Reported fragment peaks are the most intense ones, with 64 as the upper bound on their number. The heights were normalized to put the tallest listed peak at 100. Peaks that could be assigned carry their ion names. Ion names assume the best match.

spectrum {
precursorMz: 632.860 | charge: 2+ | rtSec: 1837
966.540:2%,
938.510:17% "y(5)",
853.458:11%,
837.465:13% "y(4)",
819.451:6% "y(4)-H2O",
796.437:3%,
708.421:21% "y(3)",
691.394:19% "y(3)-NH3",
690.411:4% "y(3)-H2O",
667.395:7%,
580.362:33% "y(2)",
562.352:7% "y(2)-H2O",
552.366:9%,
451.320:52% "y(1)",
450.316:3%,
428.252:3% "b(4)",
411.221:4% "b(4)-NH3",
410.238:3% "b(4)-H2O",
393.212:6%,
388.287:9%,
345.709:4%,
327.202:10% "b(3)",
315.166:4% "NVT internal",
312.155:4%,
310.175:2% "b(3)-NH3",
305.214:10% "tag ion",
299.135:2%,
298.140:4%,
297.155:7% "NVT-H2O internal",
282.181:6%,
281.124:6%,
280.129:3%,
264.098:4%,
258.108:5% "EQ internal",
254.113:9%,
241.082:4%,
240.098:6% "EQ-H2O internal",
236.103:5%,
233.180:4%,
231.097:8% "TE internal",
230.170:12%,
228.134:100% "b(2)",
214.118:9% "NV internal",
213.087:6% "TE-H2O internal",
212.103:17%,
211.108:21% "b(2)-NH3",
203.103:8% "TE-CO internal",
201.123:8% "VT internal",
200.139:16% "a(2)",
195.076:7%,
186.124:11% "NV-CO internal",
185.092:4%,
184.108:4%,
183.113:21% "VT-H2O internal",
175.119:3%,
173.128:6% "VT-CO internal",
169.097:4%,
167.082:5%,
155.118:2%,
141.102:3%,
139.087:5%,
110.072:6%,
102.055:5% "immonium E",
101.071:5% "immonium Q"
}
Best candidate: LNVTEQEK(+304.21)
Estimated probability: 99%
Modified residues: a TMTpro tag on K8
Chemical formula: C48[13C]7H94N12[15N]2O19
Calculated monoisotopic mass: 1263.6995 Da
Explained intensity: 72%
Cleavages seen: 6 of 7
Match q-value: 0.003
Species: Homo sapiens
Neutral mass: 1263.705 Da

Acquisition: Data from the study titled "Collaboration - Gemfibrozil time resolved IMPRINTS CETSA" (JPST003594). The sample is from Homo sapiens. Sample details: strain: PC3; fraction: 18. The protease here was trypsin. MS instrument: Q Exactive | fragmentation: HCD.